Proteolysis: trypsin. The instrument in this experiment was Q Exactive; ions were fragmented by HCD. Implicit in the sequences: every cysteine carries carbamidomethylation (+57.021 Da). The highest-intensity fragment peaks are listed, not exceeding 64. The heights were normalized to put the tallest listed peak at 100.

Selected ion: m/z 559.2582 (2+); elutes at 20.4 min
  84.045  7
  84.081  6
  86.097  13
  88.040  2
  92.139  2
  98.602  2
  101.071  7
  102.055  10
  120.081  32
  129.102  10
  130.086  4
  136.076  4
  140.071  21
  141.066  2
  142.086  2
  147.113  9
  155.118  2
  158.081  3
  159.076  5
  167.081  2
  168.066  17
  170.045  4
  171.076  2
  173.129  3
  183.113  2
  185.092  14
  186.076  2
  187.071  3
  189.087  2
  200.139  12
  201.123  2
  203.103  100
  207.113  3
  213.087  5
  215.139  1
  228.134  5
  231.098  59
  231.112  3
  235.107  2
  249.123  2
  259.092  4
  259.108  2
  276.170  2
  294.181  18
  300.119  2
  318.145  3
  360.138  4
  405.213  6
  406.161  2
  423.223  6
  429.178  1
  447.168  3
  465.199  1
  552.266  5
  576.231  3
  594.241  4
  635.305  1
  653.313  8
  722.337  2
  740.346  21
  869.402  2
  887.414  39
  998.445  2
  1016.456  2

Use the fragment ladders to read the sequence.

The precursor sits at m/z 559.2582 with charge 2+, so the neutral mass is 1116.502 Da.

y ladder (C-terminus first), start = water + proton (19.018):
y1 147.113: +128.095 = K
y2 294.181: +147.068 = F
y3 423.223: +129.042 = E
y4 552.266: +129.043 = E
y5 653.313: +101.047 = T
y6 740.346: +87.033 = S
y7 887.414: +147.068 = F
y8 1016.456: +129.042 = E
From the final y ion to the whole peptide (MH+): 101.05 = T

We read the b series from the N-terminus, starting from a proton (1.007):
b2 231.098: +230.091 = a gap that may be E + T, or M + V (this step gives no order)
b4 465.199: +234.101 = a gap that may be A + Y, or F + S, or H + P (this step gives no order)

Calculated mass 1116.498 Da; matched peptide TEFSTEEFK.

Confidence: 0.99
Assigned peaks: 147.11 [y1], 294.18 [y2], 423.22 [y3], 552.27 [y4], 653.31 [y5], 740.35 [y6], 887.41 [y7], 1016.46 [y8], 231.10 [b2], 465.20 [b4], 129.10 [y1-H2O], 130.09 [y1-NH3], 276.17 [y2-H2O], 405.21 [y3-H2O], 635.31 [y5-H2O], 722.34 [y6-H2O], 869.40 [y7-H2O], 998.45 [y8-H2O], 213.09 [b2-H2O], 203.10 [a2], 171.08 [ST-H2O internal], 189.09 [ST internal], 207.11 [FS-CO internal], 235.11 [FS internal], 259.09 [EE internal], 360.14 [TEE internal], 406.16 [EEF internal], 447.17 [STEE internal], 84.05 [imm. E-H2O], 84.08 [imm. K-NH3], 102.06 [imm. E], 120.08 [imm. F]